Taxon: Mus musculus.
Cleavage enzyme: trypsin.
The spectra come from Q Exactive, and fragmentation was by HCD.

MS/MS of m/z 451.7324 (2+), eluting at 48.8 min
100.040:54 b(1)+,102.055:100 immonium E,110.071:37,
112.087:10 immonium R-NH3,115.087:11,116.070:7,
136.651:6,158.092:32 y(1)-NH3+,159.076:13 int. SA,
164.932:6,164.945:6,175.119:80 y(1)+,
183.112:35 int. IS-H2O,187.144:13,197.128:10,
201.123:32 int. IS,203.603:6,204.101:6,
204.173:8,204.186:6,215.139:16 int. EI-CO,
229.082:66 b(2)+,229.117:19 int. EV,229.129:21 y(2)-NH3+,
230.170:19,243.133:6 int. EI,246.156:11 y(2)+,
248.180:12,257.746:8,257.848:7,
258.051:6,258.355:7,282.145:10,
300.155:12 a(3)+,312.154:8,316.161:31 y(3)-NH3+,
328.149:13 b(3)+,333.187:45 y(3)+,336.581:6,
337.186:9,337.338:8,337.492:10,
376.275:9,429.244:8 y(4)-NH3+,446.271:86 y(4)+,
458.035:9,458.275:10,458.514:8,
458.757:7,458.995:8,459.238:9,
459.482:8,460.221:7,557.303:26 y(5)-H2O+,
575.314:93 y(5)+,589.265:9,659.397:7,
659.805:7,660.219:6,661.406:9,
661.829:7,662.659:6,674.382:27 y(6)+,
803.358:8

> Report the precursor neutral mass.
The m/z less the proton mass (1.00728), all multiplied by 2, is 901.450 Da.

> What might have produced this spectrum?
{"(+42.01)-GEVEISAR": "confident"}

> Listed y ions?
y1, y2, y3, y4, y5 and y6.

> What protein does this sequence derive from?
ER membrane protein complex subunit 9 (Emc9, Q9DB76), residues 2 to 9.

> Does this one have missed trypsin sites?
Zero missed sites.

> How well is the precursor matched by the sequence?
Since the calculated m/z is 451.7325, the error works out to -0.3 ppm.